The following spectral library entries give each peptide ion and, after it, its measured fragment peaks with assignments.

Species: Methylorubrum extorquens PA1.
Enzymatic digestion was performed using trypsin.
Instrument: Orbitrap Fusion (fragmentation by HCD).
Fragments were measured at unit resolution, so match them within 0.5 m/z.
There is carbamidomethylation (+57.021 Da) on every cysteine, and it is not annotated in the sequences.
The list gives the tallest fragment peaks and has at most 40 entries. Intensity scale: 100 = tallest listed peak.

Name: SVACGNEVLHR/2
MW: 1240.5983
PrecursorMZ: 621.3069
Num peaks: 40
133.00 8
159.08 31 a2
175.04 13 y1
187.12 26 b2
209.06 68
251.16 10
258.09 8 b3
275.15 6
312.17 13 y2
322.14 100
364.24 8
395.20 8
406.19 7
412.83 11 y7^2
425.17 7 y3
435.24 20
449.29 7
480.30 22
484.16 7
492.48 42
493.24 10
508.22 65
519.22 7 y9-18^2
520.15 8
524.45 15 y4
528.43 40 y9^2
532.37 9
550.29 10
576.32 12
593.43 57
603.40 12
612.66 13 precursor-18^2
613.31 6
767.46 8 y6
824.49 29 y7
825.47 8 y7 isotope
984.61 16 y8
985.57 7 y8 isotope
1055.62 26 y9
1056.69 8 y9 isotope
Confidence in the match: 0.99